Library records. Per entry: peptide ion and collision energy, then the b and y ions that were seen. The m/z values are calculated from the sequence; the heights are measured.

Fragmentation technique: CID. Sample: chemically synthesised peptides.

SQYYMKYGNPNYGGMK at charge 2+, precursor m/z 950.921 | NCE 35
379.161 / 15 (b3); 392.196 / 9 (y4); 542.225 / 11 (b4); 555.260 / 7 (y5); 614.793 / 4 (y11++); 669.302 / 2 (y6); 673.265 / 13 (b5); 673.795 / 4 (b11++)
680.313 / 7 (y12++); 761.844 / 15 (y13++); 766.355 / 63 (y7); 783.838 / 2 (b13++); 801.360 / 4 (b6); 843.376 / 30 (y14++); 877.869 / 7 (b15++); 880.398 / 17 (y8)
907.405 / 4 (y15++); 937.420 / 65 (y9); 964.423 / 24 (b7); 1021.445 / 9 (b8); 1100.483 / 100 (y10); 1135.488 / 30 (b9); 1228.578 / 48 (y11); 1232.541 / 2 (b10)
1346.583 / 4 (b11); 1359.618 / 28 (y12); 1509.647 / 7 (b12); 1522.682 / 15 (y13); 1685.745 / 7 (y14); 1754.730 / 2 (b15)

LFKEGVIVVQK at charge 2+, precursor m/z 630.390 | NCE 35
261.160 / 4 (b2); 275.171 / 4 (y2); 343.234 / 1 (y6++); 374.240 / 11 (y3); 389.255 / 6 (b3); 473.308 / 14 (y4); 493.308 / 18 (b9++); 500.314 / 100 (y9++)
518.297 / 24 (b4); 557.337 / 2 (b10++); 573.848 / 25 (y10++); 575.319 / 3 (b5); 586.392 / 20 (y5); 674.387 / 11 (b6); 685.461 / 5 (y6); 742.482 / 45 (y7)
787.471 / 9 (b7); 871.525 / 52 (y8); 886.540 / 11 (b8); 985.608 / 8 (b9); 999.620 / 17 (y9); 1113.667 / 6 (b10)

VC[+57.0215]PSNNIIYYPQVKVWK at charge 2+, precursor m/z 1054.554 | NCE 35
333.192 / 2 (y2); 432.261 / 2 (y3); 560.355 / 4 (y4); 659.424 / 2 (y5); 785.361 / 5 (b7); 787.482 / 1 (y6); 884.535 / 35 (y7); 898.445 / 4 (b8)
925.004 / 100 (y15++); 981.501 / 3 (b16++); 1005.019 / 8 (y16++); 1047.599 / 7 (y8); 1210.662 / 26 (y9); 1224.572 / 8 (b10); 1323.746 / 27 (y10); 1436.830 / 5 (y11)
1548.752 / 2 (b13); 1550.873 / 4 (y12); 1664.916 / 1 (y13); 1775.915 / 4 (b15); 1849.001 / 5 (y15)

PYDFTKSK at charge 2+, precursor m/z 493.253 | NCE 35
147.113 / 2 (y1); 234.145 / 11 (y2); 261.123 / 21 (b2); 362.240 / 6 (y3); 363.195 / 2 (y6++); 376.150 / 27 (b3); 420.200 / 2 (b7++); 444.727 / 7 (y7++)
463.287 / 12 (y4); 523.219 / 6 (b4); 610.356 / 24 (y5); 624.266 / 7 (b5); 725.383 / 100 (y6); 752.361 / 11 (b6); 839.393 / 6 (b7); 888.446 / 29 (y7)

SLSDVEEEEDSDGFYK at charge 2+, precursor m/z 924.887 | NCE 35
288.155 / 1 (b3); 310.176 / 11 (y2); 403.182 / 6 (b4); 457.245 / 7 (y3); 502.251 / 13 (b5); 514.266 / 19 (y4); 545.222 / 6 (y9++); 629.293 / 14 (y5)
631.293 / 10 (b6); 674.265 / 1 (y11++); 716.325 / 26 (y6); 723.799 / 5 (y12++); 760.336 / 15 (b7); 781.312 / 1 (y13++); 824.828 / 32 (y14++); 831.352 / 39 (y7)
881.370 / 2 (y15++); 889.379 / 16 (b8); 960.395 / 49 (y8); 1018.421 / 13 (b9); 1089.437 / 59 (y9); 1133.448 / 16 (b10); 1218.480 / 72 (y10); 1220.480 / 7 (b11)
1335.507 / 12 (b12); 1347.522 / 100 (y11); 1392.529 / 5 (b13); 1446.591 / 17 (y12); 1539.597 / 19 (b14); 1561.618 / 11 (y13); 1648.650 / 15 (y14); 1702.660 / 13 (b15)

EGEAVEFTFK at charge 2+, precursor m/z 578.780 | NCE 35
294.181 / 3 (y2); 316.114 / 2 (b3); 387.151 / 2 (b4); 395.229 / 7 (y3); 486.219 / 5 (b5); 542.297 / 19 (y4); 615.262 / 2 (b6); 671.340 / 100 (y5)
770.408 / 23 (y6); 841.445 / 12 (y7); 970.488 / 1 (y8)

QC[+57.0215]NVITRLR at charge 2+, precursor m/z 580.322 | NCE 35
175.119 / 40 (y1); 288.203 / 40 (y2); 436.724 / 40 (b7++); 493.266 / 20 (b8++); 502.208 / 40 (b4); 516.293 / 60 (y8++); 545.352 / 100 (y4); 615.292 / 20 (b5)
658.436 / 40 (y5); 871.547 / 20 (y7); 872.441 / 40 (b7); 985.525 / 80 (b8)

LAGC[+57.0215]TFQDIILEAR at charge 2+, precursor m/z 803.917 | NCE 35
242.150 / 1 (b3); 246.156 / 21 (y2); 375.199 / 45 (y3); 402.181 / 9 (b4); 415.243 / 2 (y7++); 488.283 / 100 (y4); 503.228 / 7 (b5); 601.367 / 80 (y5)
603.330 / 4 (y10++); 650.297 / 10 (b6); 683.345 / 20 (y11++); 711.856 / 48 (y12++); 714.451 / 31 (y6); 747.375 / 20 (y13++); 778.355 / 17 (b7); 829.478 / 63 (y7)
893.382 / 20 (b8); 957.536 / 77 (y8); 1006.466 / 30 (b9); 1104.605 / 73 (y9); 1119.550 / 46 (b10); 1205.652 / 68 (y10); 1232.634 / 27 (b11); 1361.677 / 23 (b12)
1365.683 / 3 (y11); 1422.705 / 11 (y12); 1432.714 / 11 (b13)

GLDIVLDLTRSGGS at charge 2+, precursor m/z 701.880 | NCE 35
286.140 / 4 (b3); 307.125 / 20 (y4); 396.696 / 1 (y8++); 399.224 / 7 (b4); 453.238 / 2 (y9++); 463.226 / 46 (y5); 498.292 / 16 (b5); 502.772 / 2 (y10++)
548.822 / 3 (b10++); 559.314 / 2 (y11++); 564.274 / 33 (y6); 592.338 / 13 (b11++); 611.376 / 28 (b6); 616.828 / 2 (y12++); 620.848 / 19 (b12++); 649.359 / 35 (b13++)
673.370 / 100 (y13++); 677.358 / 13 (y7); 726.403 / 9 (b7); 792.385 / 24 (y8); 839.487 / 26 (b8); 905.469 / 29 (y9); 940.535 / 39 (b9); 1004.537 / 12 (y10)
1096.636 / 87 (b10); 1117.621 / 1 (y11); 1183.668 / 18 (b11); 1240.690 / 7 (b12)